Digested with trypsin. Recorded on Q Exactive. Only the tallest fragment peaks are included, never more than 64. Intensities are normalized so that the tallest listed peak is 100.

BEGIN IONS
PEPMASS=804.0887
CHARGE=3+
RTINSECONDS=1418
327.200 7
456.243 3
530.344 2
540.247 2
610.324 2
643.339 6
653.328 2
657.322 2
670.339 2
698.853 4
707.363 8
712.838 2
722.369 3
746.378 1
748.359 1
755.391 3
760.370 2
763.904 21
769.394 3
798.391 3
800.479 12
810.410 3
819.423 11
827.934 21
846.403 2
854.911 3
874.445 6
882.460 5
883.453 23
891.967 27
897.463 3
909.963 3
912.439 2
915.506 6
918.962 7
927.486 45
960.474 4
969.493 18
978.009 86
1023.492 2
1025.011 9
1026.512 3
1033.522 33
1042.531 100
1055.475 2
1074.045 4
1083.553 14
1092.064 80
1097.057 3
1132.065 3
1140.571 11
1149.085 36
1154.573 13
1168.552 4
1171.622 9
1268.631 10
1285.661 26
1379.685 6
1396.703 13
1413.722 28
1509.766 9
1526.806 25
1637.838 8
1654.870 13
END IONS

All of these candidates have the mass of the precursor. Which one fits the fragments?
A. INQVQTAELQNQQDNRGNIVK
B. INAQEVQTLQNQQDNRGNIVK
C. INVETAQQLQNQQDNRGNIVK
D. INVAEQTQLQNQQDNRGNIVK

C. How many b and y ions does each candidate match? 14 for A, 13 for B, 21 for C and 17 for D.

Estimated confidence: 99%
Assignments:
b3	327.200
b4	456.243
b6-H2O	610.324
y11++	643.339
y12-NH3++	698.853
y12++	707.363
y13-NH3++	755.391
y13++	763.904
y7	800.479
y14-NH3++	819.423
y14++	827.934
y15-NH3++	883.453
y15++	891.967
y8	915.506
y16-NH3++	918.962
y16++	927.486
b17-H2O++	960.474
b17++	969.493
y17++	978.009
b18++	1026.512
y18-H2O++	1033.522
y18++	1042.531
b19-H2O++	1074.045
y19-NH3++	1083.553
y19++	1092.064
y20-NH3++	1140.571
y20++	1149.085
y10	1171.622
y11-NH3	1268.631
y11	1285.661
y12-NH3	1396.703
y12	1413.722
y13-NH3	1509.766
y13	1526.806
y14-NH3	1637.838
y14	1654.870